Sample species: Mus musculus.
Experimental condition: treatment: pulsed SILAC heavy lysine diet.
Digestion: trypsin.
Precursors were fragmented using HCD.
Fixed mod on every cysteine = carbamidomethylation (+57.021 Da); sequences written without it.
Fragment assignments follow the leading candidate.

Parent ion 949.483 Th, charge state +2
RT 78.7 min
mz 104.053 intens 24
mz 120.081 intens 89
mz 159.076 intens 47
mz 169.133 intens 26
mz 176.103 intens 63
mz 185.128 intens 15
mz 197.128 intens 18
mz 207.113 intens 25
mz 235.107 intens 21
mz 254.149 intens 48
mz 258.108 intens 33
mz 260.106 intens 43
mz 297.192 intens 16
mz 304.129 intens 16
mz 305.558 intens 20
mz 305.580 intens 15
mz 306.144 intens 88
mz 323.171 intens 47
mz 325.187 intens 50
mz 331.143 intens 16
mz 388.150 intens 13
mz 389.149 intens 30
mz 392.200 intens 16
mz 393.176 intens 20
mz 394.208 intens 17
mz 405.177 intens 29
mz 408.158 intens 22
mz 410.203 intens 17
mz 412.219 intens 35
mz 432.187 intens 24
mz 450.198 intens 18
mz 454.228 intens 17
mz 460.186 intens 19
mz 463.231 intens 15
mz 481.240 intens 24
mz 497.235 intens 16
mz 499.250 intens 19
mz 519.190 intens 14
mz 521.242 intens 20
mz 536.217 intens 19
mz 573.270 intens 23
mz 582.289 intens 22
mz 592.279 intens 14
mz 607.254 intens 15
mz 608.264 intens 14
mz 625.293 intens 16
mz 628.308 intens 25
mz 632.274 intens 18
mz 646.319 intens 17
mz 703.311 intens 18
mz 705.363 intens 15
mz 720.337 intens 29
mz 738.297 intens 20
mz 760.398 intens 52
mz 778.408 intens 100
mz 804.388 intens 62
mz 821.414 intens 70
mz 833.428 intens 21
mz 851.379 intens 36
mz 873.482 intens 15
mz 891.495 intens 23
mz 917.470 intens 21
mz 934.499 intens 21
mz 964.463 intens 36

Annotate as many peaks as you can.
120.081 (imm(F)); 306.144 (y2-NH3); 821.414 (y8); 176.103 (y1); 804.388 (y8-NH3); 325.187 (int. PVGA); 254.149 (int. PVG); 159.076 (y1-NH3); 323.171 (y2); 260.106 (int. MQ); 964.463 (b8); 851.379 (b7); 412.219 (int. PVGAS); 258.108 (int. QE); 389.149 (int. MQE); 405.177 (int. QEF); 720.337 (b6); 169.133 (int. PV-CO); 207.113 (int. SF-CO); 104.053 (imm(M)); 573.270 (b5); 408.158 (int. EFM); 235.107 (int. SF); 917.470 (y9-NH3); 934.499 (y9); 393.176 (y3-NH3); 521.242 (int. EFMI); 536.217 (int. MQEF); 460.186 (int. AMQE); 499.250 (int. PVGASS); 197.128 (int. PV); 703.311 (b6-NH3); 410.203 (y3); 625.293 (y6); 497.235 (y4); 392.200 (int. FMI); 331.143 (int. AMQ); 185.128 (b2); 608.264 (y6-NH3)

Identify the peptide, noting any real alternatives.
LAMQEFMILPVGASSFR[Deamidated], high, 90%

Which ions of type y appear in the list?
y1, y2, y3, y4, y6, y8 and y9.

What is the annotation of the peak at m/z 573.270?
The signal at m/z 573.270 is annotated b5: the first 5 residues (LAMQE), charge 1+.

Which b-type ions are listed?
b2, b5, b6, b7 and b8.